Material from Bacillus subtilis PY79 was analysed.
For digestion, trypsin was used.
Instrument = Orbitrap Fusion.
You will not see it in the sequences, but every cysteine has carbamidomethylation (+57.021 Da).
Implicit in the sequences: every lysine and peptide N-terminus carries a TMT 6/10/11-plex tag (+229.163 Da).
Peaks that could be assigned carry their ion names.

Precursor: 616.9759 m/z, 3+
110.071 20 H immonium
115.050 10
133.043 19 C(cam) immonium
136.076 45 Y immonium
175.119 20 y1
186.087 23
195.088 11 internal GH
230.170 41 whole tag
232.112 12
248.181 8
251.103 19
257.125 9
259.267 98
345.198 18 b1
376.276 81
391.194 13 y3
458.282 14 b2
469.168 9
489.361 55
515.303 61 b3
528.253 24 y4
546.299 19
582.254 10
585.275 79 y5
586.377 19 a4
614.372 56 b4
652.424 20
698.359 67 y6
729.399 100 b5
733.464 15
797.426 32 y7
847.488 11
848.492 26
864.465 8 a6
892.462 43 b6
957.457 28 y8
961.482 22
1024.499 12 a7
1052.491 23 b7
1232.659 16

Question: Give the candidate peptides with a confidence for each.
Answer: DLGVDYCVIGHSER
Confidence: near certain, 99%

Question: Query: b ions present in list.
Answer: b1, b2, b3, b4, b5, b6 and b7.

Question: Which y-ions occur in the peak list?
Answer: y1, y3, y4, y5, y6, y7 and y8.